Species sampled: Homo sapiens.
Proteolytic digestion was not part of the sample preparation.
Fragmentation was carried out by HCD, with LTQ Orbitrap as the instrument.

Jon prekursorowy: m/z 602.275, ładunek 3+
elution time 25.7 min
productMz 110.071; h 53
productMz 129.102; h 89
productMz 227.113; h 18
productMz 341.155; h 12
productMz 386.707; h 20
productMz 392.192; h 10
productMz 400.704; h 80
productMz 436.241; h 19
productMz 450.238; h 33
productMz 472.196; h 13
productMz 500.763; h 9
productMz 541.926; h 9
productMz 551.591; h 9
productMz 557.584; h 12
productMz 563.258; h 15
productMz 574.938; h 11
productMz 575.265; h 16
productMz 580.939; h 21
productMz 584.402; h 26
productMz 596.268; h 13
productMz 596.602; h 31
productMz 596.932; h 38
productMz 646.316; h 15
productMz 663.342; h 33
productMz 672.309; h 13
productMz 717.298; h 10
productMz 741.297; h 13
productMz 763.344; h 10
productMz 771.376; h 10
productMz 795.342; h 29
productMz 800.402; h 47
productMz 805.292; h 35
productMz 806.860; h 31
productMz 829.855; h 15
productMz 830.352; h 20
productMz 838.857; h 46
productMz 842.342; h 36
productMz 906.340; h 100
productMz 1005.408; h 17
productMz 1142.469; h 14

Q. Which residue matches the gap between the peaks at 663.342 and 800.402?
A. Gap 137.060: histidine (H), residue mass 137.059.

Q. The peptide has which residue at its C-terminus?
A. Alanine (A)

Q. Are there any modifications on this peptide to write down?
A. Modified: yes (oxidation on M12).

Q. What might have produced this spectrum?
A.
  KSGVYQHVTGEM[Oxidation]MGGHA	good, 90%
  KSGVYQHVTGEMM[Oxidation]GGHA	speculative, 5%
Localization is not certain.

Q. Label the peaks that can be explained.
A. 110.071 (imm(H)); 227.113 (y2); 341.155 (y4); 392.192 (b7-NH3²⁺); 400.704 (b7²⁺); 450.238 (b8²⁺); 472.196 (y5); 500.763 (b9²⁺); 580.939 (precursor-CH4SO³⁺); 596.268 (precursor-H2O³⁺); 596.602 (precursor-NH3³⁺); 596.932 (precursor-NH3³⁺ M+1); 646.316 (b6-NH3); 663.342 (b6); 717.298 (y13²⁺); 741.297 (y8-CH4SO); 763.344 (y15-CH4SO²⁺); 795.342 (y15²⁺); 800.402 (b7); 805.292 (y8); 806.860 (y16-CH4SO²⁺); 829.855 (y16-H2O²⁺); 830.352 (y16-H2O²⁺ M+1); 838.857 (y16²⁺); 842.342 (y9-CH4SO); 906.340 (y9); 1005.408 (y10); 1142.469 (y11)